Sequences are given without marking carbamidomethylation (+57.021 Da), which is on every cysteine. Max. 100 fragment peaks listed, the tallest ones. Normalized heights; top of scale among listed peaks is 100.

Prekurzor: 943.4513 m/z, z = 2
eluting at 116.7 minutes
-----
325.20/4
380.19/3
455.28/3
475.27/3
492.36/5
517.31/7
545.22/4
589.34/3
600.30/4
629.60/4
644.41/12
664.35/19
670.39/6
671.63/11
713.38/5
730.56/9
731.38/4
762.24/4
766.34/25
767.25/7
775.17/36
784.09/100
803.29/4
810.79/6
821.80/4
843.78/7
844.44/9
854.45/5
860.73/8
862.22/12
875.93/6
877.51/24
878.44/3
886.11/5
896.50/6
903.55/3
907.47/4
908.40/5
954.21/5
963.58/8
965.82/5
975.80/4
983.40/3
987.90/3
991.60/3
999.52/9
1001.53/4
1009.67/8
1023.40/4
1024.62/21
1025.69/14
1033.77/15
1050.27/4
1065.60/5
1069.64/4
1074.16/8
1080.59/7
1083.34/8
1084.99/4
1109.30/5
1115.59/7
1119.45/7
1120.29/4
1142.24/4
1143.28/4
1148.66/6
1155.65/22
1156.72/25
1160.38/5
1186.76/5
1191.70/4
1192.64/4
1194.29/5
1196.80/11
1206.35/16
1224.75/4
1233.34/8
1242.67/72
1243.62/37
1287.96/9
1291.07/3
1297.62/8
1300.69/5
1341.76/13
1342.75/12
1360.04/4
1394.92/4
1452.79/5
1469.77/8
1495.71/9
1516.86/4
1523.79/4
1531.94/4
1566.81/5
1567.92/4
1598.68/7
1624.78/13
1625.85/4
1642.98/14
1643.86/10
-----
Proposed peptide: (+27.99)-SGFPQVSMFFTHTFPK, probability 80% or S(+27.99)GFPQVSMFFTHTFPK, probability 10%
The site of the modification is ambiguous.
Source protein: Histidine-rich glycoprotein (HRG, P04196) | Location: 510-525 | Species: Homo sapiens | Neutral mass: 1884.888 Da
Ion assignments (first sequence): 784.09 (y13++); 1242.67 (y10+); 1243.62 (y10+ 13C); 775.17 (y13-H2O++); 1156.72 (b10+); 877.51 (y7+); 1155.65 (y9+); 1024.62 (y8+); 1025.69 (y8+ 13C); 1341.76 (y11+); 1624.78 (b14-H2O+); 644.41 (b6+); 1342.75 (y11+ 13C); 671.63 (y11++); 1495.71 (b13+); 730.56 (y6+); 844.44 (b8-H2O+); 1009.67 (b9+); 1469.77 (y12+); 517.31 (a5+); 886.11 (y15++); 1566.81 (y13+); 492.36 (y4+); 1452.79 (y12-NH3+); 1224.75 (y10-H2O+); 1567.92 (y13+ 13C); 731.38 (b7+); 475.27 (y4-NH3+); 991.60 (b9-H2O+); 878.44 (y7+ 13C)

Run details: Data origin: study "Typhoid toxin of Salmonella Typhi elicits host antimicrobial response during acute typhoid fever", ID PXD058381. The sample derives from Homo sapiens. Sample conditions: material: blood plasma, immunodepleted of 14 abundant proteins. Proteolysis: trypsin. Measured on LTQ Orbitrap Elite (CID). Low-resolution MS/MS; allow 0.5 m/z on fragment masses.